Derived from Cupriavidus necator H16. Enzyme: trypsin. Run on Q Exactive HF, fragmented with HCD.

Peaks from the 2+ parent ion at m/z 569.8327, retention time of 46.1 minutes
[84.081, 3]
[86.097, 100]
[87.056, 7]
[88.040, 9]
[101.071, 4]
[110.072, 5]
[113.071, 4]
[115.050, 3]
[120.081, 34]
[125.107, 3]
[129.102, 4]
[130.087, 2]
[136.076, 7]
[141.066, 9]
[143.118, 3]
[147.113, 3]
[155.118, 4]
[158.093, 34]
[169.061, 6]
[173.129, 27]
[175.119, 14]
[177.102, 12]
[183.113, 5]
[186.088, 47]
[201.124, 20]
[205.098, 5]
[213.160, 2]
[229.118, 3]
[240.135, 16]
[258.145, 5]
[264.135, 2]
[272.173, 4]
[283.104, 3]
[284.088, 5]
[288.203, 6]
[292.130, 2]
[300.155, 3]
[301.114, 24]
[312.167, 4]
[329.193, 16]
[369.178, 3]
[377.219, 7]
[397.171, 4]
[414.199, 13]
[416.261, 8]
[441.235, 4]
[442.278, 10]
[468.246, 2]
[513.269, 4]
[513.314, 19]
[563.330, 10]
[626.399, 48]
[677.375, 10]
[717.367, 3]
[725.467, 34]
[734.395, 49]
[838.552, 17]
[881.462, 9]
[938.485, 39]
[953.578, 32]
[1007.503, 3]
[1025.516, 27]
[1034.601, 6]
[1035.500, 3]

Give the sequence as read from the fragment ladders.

Precursor: m/z 569.8327; charge: 2+; neutral mass: 1137.651 Da.

y ions read from the C-terminal end; the starting point is water plus a proton (19.018):
y1 175.119: +156.101 = R
y2 272.173: +97.054 = P
y3 329.193: +57.020 = G
y4 442.278: +113.085 = L/I
y5 513.314: +71.036 = A
y6 626.399: +113.085 = L/I
y7 725.467: +99.068 = V
y8 838.552: +113.085 = L/I
y9 953.578: +115.026 = D
From the last y ion to the intact peptide (MH+): 185.08 = a gap, perhaps A + N, or G + Q

We read the b series from the N-terminus, starting from a proton (1.007):
b2 186.088: +185.081 = a gap, perhaps A + N, or G + Q
b3 301.114: +115.026 = D
b4 414.199: +113.085 = L/I
b5 513.269: +99.070 = V

Partial sequence: {185.081}DLVLALGPR. Leu and Ile weigh the same, so both are written L.

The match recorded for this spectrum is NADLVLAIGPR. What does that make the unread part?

- NA: calculated 185.080, observed 185.081
Peptide mass: 1137.651 Da (calculated).

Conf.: high
Peaks accounted for:
86.097: immonium L/I
87.056: a1
88.040: immonium D
158.093: a2
169.061: b2-NH3
175.119: y1
186.088: b2
213.160: int. LV
229.118: int. DL
272.173: y2
283.104: b3-H2O
284.088: b3-NH3
300.155: int. ADL
301.114: b3
312.167: y3-NH3
329.193: y3
397.171: b4-NH3
414.199: b4
442.278: y4
513.269: b5
513.314: y5
626.399: y6
725.467: y7
838.552: y8
953.578: y9
Likely also present: LSGFGNFQLR/2 at m/z 569.80, with b2 201.124, b3 258.145, y2 288.203, y3 416.261, y4 563.330, y5 677.375, y6 734.395, y7 881.462, y8 938.485, y9 1025.516